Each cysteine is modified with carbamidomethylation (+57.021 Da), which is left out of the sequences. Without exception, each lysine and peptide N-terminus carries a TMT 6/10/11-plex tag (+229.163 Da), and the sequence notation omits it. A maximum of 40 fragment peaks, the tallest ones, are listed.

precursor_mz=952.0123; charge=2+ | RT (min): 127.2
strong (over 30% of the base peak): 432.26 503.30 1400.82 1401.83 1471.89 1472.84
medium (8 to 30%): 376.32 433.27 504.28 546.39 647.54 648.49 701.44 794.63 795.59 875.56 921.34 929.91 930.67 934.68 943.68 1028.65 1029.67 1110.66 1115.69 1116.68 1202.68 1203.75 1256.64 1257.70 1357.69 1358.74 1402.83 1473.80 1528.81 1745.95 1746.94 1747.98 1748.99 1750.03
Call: SDAPTSSSFFTGLK
Chance of being right: 99%
Chemical formula: C80[13C]8H137N17[15N]2O27
Calculated monoisotopic mass: 1902.0140 Da
Precursor mass error: -2.1 ppm
Intensity explained: 50%
Backbone bonds with an ion: 9 of 13
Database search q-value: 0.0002
Protein: SH3 domain-binding protein 4 (SH3BP4, Q9P0V3)
Protein positions: 257-270
Taxon: Homo sapiens
Measured neutral mass: 1902.010 Da
Peak annotations: 376.32 is y1 | 432.26 is b2 | 433.27 is b2 M+1 | 503.30 is b3 | 504.28 is b3 M+1 | 546.39 is y3 | 647.54 is y4 | 648.49 is y4 M+1 | 701.44 is b5 | 794.63 is y5 | 875.56 is b7 | 1028.65 is y7 | 1115.69 is y8 | 1116.68 is y8 M+1 | 1202.68 is y9 | 1256.64 is b10 | 1357.69 is b11 | 1358.74 is b11 M+1 | 1400.82 is y11 | 1471.89 is y12

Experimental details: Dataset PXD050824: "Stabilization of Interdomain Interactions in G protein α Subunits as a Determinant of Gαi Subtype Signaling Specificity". In terms of species, the sample is from Homo sapiens. The peptides result from digestion with trypsin. The mass spectrometer used was Orbitrap Fusion, with CID as the fragmentation method. Expect fragment mass errors of up to 0.5 m/z.